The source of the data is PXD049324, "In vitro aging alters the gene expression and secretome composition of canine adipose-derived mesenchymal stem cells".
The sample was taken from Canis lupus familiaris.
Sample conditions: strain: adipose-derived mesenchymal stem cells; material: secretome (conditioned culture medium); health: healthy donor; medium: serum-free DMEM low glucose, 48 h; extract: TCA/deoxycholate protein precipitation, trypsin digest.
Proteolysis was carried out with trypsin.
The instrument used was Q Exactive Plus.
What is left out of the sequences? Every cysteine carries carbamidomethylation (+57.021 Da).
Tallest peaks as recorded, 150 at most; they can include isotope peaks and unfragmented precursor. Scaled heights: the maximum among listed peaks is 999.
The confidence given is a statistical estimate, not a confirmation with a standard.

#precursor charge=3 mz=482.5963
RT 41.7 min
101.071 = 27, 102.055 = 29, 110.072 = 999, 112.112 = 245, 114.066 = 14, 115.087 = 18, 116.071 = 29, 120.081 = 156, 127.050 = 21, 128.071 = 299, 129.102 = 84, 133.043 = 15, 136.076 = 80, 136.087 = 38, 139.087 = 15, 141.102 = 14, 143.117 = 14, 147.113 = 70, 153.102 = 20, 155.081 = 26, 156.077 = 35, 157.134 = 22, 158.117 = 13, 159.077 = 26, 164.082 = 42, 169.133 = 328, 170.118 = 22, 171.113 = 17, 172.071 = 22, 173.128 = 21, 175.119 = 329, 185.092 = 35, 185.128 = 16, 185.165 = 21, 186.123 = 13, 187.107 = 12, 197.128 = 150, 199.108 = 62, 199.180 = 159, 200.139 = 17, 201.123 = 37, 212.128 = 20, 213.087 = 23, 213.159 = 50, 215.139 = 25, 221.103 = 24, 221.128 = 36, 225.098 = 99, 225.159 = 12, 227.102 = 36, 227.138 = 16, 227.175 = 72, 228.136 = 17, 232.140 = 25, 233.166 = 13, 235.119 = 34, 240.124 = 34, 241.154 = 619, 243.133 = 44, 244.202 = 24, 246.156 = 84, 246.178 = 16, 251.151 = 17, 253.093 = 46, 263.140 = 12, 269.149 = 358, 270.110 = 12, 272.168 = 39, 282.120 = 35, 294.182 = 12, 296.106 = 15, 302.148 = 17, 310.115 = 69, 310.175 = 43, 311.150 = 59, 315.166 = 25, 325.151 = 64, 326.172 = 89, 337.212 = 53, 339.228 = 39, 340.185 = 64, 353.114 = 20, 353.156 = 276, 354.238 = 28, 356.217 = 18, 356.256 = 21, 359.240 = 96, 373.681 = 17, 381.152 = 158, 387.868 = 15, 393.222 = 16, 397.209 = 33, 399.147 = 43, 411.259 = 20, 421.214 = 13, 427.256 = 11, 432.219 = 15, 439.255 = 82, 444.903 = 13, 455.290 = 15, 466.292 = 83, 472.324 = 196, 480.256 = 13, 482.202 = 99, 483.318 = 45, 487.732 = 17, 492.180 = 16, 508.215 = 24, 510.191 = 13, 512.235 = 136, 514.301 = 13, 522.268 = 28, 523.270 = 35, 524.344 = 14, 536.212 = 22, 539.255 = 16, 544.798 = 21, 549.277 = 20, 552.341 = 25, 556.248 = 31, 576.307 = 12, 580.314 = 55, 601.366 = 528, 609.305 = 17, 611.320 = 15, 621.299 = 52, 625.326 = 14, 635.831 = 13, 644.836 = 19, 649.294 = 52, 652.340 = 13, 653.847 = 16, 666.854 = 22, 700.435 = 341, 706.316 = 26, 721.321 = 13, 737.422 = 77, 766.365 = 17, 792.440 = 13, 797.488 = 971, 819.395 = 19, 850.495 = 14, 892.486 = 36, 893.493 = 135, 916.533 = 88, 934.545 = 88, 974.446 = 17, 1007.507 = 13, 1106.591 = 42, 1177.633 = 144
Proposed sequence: (+26)-LEAGDHPVELLAR (prob. 80%)
Observed mass: 1444.767 Da
Fragment matches:
102.055 → immonium E
110.072 → immonium H
112.112 → a1
157.134 → int(LA-CO)
169.133 → int(PV-CO)
175.119 → y1
185.128 → int(LA)
197.128 → int(PV)
199.180 → int(LL-CO)
215.139 → int(EL-CO)
225.098 → int(DH-CO)
227.175 → int(LL)
235.119 → int(HP)
241.154 → a2
243.133 → int(EL)
246.156 → y2
253.093 → int(DH)
269.149 → b2
310.115 → int(GDH)
325.151 → b6^2+
326.172 → int(PVE)
340.185 → b3
356.217 → int(ELL)
359.240 → y3
373.681 → b7^2+
381.152 → int(AGDH)
397.209 → b4
427.256 → int(ELLA)
439.255 → int(PVEL)
472.324 → y4
487.732 → b9^2+
512.235 → b5
544.798 → y10-H2O^2+
552.341 → int(PVELL)
580.314 → y11-H2O^2+
601.366 → y5
621.299 → a6
644.836 → y12-H2O^2+
649.294 → b6
653.847 → y12^2+
700.435 → y6
797.488 → y7
916.533 → y8-H2O
934.545 → y8
1106.591 → y10
1177.633 → y11